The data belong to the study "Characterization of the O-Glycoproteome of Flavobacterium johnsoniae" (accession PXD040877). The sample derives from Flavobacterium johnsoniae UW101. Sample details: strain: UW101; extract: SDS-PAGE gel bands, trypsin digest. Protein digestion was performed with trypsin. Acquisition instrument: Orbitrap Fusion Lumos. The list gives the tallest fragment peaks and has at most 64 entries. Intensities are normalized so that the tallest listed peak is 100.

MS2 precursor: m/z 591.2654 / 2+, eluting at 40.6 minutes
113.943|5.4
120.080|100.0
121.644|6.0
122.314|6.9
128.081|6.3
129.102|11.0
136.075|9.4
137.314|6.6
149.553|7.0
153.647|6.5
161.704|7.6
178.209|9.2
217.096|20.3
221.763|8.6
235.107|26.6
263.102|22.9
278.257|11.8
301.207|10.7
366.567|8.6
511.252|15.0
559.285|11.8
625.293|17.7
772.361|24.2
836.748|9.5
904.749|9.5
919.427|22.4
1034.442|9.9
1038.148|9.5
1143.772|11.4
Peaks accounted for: 120.080 imm F, 235.107 a2, 772.361 y6, 263.102 b2, 919.427 y7, 625.293 y5, 511.252 y4, 129.102 y1-H2O, 136.075 imm Y
Assignment: FDFFNNYSK - very strong
PTMs: none | Calculated mass: 1180.5189 Da | Precursor mass error: -2.3 ppm | Cleavages seen: 4 of 8 | Protein: Type IX secretion system membrane protein PorP/SprF (Fjoh_1646, A5FJD4) | Position in protein: 280-288 | Organism: Flavobacterium johnsoniae | Neutral mass: 1180.516 Da | Stretches of unproven order: F1-D2, N6-K9